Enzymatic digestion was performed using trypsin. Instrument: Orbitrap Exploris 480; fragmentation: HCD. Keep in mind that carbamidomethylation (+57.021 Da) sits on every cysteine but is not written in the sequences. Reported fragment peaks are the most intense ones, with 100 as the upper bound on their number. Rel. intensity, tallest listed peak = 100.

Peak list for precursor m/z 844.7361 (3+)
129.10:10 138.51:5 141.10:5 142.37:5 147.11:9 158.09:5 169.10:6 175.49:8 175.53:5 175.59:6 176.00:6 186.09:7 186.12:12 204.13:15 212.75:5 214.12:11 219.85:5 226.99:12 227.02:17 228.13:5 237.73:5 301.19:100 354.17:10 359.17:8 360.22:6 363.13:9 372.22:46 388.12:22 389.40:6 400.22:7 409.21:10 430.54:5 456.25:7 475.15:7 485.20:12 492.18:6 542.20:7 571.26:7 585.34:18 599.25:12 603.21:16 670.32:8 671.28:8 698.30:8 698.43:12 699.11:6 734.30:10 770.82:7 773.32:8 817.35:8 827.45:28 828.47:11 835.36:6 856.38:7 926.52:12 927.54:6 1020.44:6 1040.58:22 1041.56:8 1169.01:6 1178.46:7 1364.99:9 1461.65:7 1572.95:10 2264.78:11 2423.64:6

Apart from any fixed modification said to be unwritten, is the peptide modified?
Yes, it bears oxidation on M3.

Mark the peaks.
147.11,y(1) +K
204.13,y(2) +G
301.19,y(3) +P
372.22,y(4) +A
585.34,y(6) +NV
698.43,y(7) +I
827.45,y(8) +E
926.52,y(9) +V
1040.58,y(10) +N
734.30,b(6)
835.36,b(7) +T
1020.44,b(9) +GQ
129.10,y(1)-H2O
186.12,y(2)-H2O
388.12,b(3)-H2O
475.15,b(4)-H2O
603.21,b(5)-H2O
817.35,b(7)-H2O
141.10,int. AP-CO
158.09,int. GQ-CO
169.10,int. AP
186.09,int. GQ
214.12,int. VN
363.13,int. M(ox)SQ
400.22,int. QLTG
456.25,int. NVEI
492.18,int. EM(ox)SQ

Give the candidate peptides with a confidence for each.
EEM(ox)SQLTGQNSGDVNVEINVAPGK
Probability correct: 0.99

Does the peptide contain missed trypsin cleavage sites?
No.

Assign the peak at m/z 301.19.
You are looking at y(3) at m/z 301.19, which corresponds to the last 3 residues (PGK), charge 1+.

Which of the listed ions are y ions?
y1, y2, y3, y4, y6, y7, y8, y9 and y10.